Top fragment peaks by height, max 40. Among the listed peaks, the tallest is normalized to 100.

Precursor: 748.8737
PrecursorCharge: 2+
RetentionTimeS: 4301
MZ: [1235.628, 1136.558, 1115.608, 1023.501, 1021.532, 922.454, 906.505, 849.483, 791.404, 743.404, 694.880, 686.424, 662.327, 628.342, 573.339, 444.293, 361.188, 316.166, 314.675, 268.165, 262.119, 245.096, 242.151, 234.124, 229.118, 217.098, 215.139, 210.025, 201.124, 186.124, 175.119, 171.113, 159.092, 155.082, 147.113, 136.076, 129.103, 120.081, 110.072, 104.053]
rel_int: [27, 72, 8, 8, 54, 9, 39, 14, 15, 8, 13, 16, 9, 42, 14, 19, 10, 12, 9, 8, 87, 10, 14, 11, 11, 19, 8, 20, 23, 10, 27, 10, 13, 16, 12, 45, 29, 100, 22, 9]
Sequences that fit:
1. FNVDN[Deamidated]GYLEGLVR, probability 0.99
PTMs: deamidation on N5; Formula: C67H101N17O22; Calculated mass: 1495.7307 Da; Mass error: +1.4 ppm; Bond coverage: 9 of 12; From protein: V-type proton ATPase subunit d 1 (ATP6V0D1, P61421); Position in protein: 9-21
Peak assignments: {"y1": 175.119, "y4": 444.293, "y5": 573.339, "y6": 686.424, "y7": 849.483, "y8": 906.505, "y9": 1021.532, "y10": 1136.558, "y11": 1235.628, "b2": 262.119, "b3": 361.188, "a2": 234.124, "int. GL": 171.113, "immonium F": 120.081, "immonium Y": 136.076}

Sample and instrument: Organism: Homo sapiens. The sample: material: lung tissue; clinical group: lung adenocarcinoma tumor; method: nanoLC-MS/MS, Q Exactive Plus, data-dependent, label-free. MS2 fragmentation method: HCD.